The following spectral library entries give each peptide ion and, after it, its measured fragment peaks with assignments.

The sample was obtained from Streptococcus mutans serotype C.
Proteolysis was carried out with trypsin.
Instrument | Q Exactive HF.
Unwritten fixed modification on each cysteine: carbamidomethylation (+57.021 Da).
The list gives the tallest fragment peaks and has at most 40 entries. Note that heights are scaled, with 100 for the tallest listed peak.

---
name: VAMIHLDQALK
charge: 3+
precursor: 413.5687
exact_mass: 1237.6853
masses: [86.097, 104.053, 110.071, 127.087, 129.102, 130.086, 143.118, 147.113, 166.061, 171.113, 175.090, 203.085, 216.650, 217.137, 223.154, 251.150, 260.197, 303.673, 315.129, 331.234, 366.178, 382.190, 425.232, 428.212, 453.230, 459.291, 469.277, 494.234, 565.273, 566.304, 570.313, 574.320, 678.354, 681.336, 687.402, 809.397, 810.410, 824.461, 880.432, 937.545]
heights: [100, 19, 89, 31, 52, 54, 66, 65, 10, 27, 38, 31, 14, 39, 17, 34, 24, 13, 14, 10, 13, 19, 9, 14, 18, 23, 21, 11, 33, 10, 16, 33, 32, 12, 73, 34, 14, 75, 33, 15]
assignment: ["L/I immonium", "M immonium", "H immonium", null, "y1-H2O", "y1-NH3", "a2", "y1", null, "b2", "internal-AM-CO", "internal-AM", null, null, "internal-IH-CO", "internal-IH", "y2", null, "internal-DQA", "y3", "internal-HLD", "internal-MIH", null, "internal-LDQA", "internal-AMIH", "y4", "y8++", "internal-HLDQ", null, null, "y10++", "y5", null, null, "y6", null, null, "y7", null, "y8"]
Confidence in the match: 0.99

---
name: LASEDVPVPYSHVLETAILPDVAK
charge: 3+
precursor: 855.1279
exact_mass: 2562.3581
masses: [185.128, 197.128, 213.086, 217.081, 218.150, 303.679, 312.153, 317.217, 332.108, 383.190, 403.144, 431.176, 485.211, 498.218, 502.213, 516.226, 529.298, 584.282, 587.301, 642.383, 681.331, 755.467, 780.407, 876.979, 877.481, 927.564, 975.041, 975.541, 998.478, 1056.600, 1111.574, 1169.683, 1224.652, 1268.747, 1269.725, 1307.704, 1405.786, 1420.770, 1752.949, 1753.927]
heights: [32, 20, 23, 17, 15, 25, 21, 21, 70, 14, 14, 14, 18, 15, 14, 22, 100, 24, 12, 33, 14, 17, 27, 60, 73, 20, 25, 40, 13, 24, 19, 50, 33, 24, 13, 17, 13, 16, 22, 19]
assignment: ["b2", "internal-VP", "internal-PD", "internal-SE", "y2", null, "internal-DVP", "y3", "internal-SED", "b4-H2O", "internal-ASED", "internal-SEDV", "internal-PYSH", "b5-H2O", null, "b5", "y5", "internal-PYSHV", null, "y6", "internal-PVPYSH", "y7", null, "y16++", "y16++ isotope", null, "y18++", "y18++ isotope", null, "y10", null, "y11", null, "y12", null, null, null, null, "y16", null]
Confidence in the match: 0.99